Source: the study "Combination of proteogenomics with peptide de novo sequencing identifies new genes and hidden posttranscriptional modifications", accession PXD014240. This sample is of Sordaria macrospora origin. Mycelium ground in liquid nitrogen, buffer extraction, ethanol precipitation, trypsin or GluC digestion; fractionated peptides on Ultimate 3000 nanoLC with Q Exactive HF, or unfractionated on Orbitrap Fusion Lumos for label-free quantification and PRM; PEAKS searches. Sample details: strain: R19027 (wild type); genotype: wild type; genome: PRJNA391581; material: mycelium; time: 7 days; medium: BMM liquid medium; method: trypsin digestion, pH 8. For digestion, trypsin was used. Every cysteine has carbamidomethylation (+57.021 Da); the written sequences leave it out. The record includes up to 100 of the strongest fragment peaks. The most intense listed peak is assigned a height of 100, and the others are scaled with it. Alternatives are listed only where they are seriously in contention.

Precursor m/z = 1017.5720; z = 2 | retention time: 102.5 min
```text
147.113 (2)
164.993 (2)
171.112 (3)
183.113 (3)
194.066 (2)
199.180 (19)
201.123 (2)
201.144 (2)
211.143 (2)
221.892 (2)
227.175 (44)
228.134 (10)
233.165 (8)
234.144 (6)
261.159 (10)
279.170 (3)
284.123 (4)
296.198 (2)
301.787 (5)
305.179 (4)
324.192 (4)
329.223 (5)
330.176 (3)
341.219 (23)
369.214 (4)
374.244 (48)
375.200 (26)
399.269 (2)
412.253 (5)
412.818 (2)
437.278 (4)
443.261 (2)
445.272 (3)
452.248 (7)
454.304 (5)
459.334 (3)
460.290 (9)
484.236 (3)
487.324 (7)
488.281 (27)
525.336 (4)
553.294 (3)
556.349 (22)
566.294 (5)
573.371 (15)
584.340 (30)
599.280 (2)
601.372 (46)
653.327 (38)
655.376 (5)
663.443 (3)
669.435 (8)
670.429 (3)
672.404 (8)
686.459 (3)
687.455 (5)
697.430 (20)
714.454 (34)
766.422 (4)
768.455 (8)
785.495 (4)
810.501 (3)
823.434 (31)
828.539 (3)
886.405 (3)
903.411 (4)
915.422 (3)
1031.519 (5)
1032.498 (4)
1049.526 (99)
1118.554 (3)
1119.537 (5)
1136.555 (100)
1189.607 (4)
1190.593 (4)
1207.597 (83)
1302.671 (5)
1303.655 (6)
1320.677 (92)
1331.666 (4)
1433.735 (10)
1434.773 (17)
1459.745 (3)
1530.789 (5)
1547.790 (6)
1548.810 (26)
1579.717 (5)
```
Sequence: IIFLNILASPEGISNFASK (confident, 99%)
Monoisotopic mass: 2033.1197 Da
Error: +4.8 ppm
Intensity explained: 80%
Bonds covered: 16 of 18
Protein match: uracil phosphoribosyltransferase (SMACR_07016, A0A8S8ZFL1)
Location: 191-209
Taxon: Sordaria macrospora
Neutral mass: 2033.129 Da
Residues the ladder does not order: P10-E11
Interpreted peaks: y1 (147.113); internal GI (171.112); internal IS-H2O (183.113); a2 (199.180); internal IS (201.123); b2 (227.175); internal LN (228.134); internal IF-CO (233.165); y2 (234.144); internal IF (261.159); internal PEG (284.123); y3 (305.179); internal LNI (341.219); internal LASP (369.214); b3 (374.244); internal FLN (375.200); internal NILA (412.253); y4 (452.248); internal LNIL (454.304); a4 (459.334); internal PEGIS (484.236); b4 (487.324); y5 (566.294); a5 (573.371); b5-NH3 (584.340); b5 (601.372); y6 (653.327); a6 (686.459); b6-NH3 (697.430); b6 (714.454); y7 (766.422); b7-NH3 (810.501); y8 (823.434); y10-H2O (1031.519); y10-NH3 (1032.498); y10 (1049.526); y11-H2O (1118.554); y11-NH3 (1119.537); y11 (1136.555); y12 (1207.597); y13-H2O (1302.671); y13-NH3 (1303.655); y13 (1320.677); y14 (1433.735); y15-NH3 (1530.789); y15 (1547.790)